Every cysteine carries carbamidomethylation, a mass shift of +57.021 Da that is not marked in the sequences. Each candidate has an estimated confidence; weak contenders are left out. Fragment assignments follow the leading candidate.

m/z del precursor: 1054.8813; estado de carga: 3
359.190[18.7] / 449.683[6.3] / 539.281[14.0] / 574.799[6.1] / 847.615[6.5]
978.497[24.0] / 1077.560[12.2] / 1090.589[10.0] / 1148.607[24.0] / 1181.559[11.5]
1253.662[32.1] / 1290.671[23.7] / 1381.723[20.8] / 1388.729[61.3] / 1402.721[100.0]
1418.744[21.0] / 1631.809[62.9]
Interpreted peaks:
- 359.19: y3 +PDK
- 1090.59: y9
- 1253.66: y10 +Y
- 1381.72: y11 +Q
- 1631.81: y13 +SY
- 978.50: b8
- 1077.56: b9 +V
- 539.28: b9^2+
- 1148.61: b10 +A
- 574.80: b10^2+
- 1290.67: b12 +AA
- 1418.74: b13 +Q
- 1402.72: b24^2+
Hits: {"LRYTDESLVAAAQLSYQYISDRFLPDK": "probable, 90%"}
Modified residues: none
Chemical formula: C143H220N36O45
Theoretical neutral mass: 3161.6033 Da
Mass error: +5.9 ppm
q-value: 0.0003
Protein match: Chaperone protein ClpC1, chloroplastic (CLPC1, Q9FI56)
Protein's organism: Arabidopsis thaliana
Order not shown by the fragments: L1-L8, S15-Y16, I19-L24, P25-K27

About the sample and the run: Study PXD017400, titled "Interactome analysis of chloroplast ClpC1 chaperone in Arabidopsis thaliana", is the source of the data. The sample was sourced from Arabidopsis thaliana. Sample details: material: rosette leaf, StrepTactin affinity eluate. The sample was digested using trypsin. Tandem mass spectra were obtained on Q Exactive.